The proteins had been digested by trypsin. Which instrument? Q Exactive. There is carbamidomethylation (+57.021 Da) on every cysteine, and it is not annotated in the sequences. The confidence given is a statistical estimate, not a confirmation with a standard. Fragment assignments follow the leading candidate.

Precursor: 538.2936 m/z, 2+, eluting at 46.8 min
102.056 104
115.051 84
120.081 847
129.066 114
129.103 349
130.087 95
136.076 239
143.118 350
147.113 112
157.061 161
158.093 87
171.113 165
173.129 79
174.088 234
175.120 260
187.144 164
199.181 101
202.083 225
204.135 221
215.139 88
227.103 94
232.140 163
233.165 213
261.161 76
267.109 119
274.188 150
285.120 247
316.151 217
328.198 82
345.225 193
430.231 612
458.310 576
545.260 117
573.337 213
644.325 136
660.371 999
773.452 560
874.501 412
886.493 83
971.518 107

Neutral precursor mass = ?
Computed: 1074.573 Da. Method: (m/z − 1.00728) × 2.

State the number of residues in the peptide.
Residues: 10.

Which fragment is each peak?
mz,ion
175.120,y_1
232.140,y_2
345.225,y_3
458.310,y_4
573.337,y_5
660.371,y_6
773.452,y_7
874.501,y_8
202.083,b_2
158.093,y_1-17
328.198,y_3-17
285.120,b_3-18
174.088,a_2
143.118,int IG-28
171.113,int IG
187.144,int TL-28
215.139,int TL
316.151,int LSD

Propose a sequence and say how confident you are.
NSTLSDIIGR
Posterior probability: 99%

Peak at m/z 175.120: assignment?
m/z 175.120 represents y_1, namely the last residue (R), charge 1+.

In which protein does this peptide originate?
DUF4928 domain-containing protein (HMPREF9195_02163, A0AA87NN99, Treponema medium), residues 281 to 290.

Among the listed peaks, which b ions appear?
b2.